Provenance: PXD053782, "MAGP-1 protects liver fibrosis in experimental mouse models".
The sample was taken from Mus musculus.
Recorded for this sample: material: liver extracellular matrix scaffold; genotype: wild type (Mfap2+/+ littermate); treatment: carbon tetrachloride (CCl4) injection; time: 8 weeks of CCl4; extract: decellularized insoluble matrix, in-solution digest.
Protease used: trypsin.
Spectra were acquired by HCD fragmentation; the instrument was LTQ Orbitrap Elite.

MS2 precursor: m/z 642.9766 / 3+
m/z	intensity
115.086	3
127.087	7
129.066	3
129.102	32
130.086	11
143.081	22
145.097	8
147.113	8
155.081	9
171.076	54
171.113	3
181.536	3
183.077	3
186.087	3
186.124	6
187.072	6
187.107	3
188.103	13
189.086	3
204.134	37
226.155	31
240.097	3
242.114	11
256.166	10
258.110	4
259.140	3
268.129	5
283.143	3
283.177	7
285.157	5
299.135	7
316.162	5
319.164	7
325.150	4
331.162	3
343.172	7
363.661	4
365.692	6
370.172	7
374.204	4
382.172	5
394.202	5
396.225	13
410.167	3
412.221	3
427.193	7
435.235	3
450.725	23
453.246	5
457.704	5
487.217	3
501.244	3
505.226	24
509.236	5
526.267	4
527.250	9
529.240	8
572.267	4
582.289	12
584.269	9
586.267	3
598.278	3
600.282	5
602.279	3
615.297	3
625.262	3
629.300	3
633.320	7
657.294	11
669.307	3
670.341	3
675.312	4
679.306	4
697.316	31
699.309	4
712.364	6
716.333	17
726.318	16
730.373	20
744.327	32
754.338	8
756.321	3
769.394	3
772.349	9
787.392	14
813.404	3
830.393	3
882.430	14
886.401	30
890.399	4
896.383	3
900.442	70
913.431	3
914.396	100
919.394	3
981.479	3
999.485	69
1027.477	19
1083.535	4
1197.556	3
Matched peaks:
- 127.087: internal GP-28
- 129.066: internal AG
- 129.102: y1-18
- 130.086: y1-17
- 143.081: internal P(ox)G-28
- 147.113: y1
- 155.081: internal GP
- 171.076: internal P(ox)G
- 171.113: internal GI
- 186.124: y2-18
- 187.072: b2
- 187.107: y2-17
- 204.134: y2
- 226.155: internal PK
- 240.097: internal GEA-18
- 258.110: internal GEA
- 268.129: internal P(ox)GP
- 283.177: internal GPK
- 319.164: y3
- 343.172: b3
- 363.661: b8-18^2+
- 365.692: y7^2+
- 394.202: y8^2+
- 396.225: internal P(ox)GPK
- 412.221: internal PKGE
- 450.725: y9^2+
- 453.246: internal P(ox)GPKG
- 457.704: b10^2+
- 487.217: y5-18
- 501.244: a5
- 505.226: y5
- 527.250: internal PKGED
- 529.240: b5
- 582.289: internal P(ox)GPKGE
- 584.269: internal PKGEDG
- 600.282: b6
- 629.300: a7
- 633.320: y6
- 657.294: b7
- 712.364: y7-18
- 716.333: a8
- 726.318: b8-18
- 730.373: y7
- 744.327: b8
- 769.394: y8-18
- 787.392: y8
- 882.430: y9-18
- 886.401: a10
- 896.383: b10-18
- 900.442: y9
- 914.396: b10
- 999.485: a11
- 1027.477: b11
- 1197.556: b13
Interpretation: GERGEAGSP(ox)GIP(ox)GPKGEDGK
Confidence in the match: 75%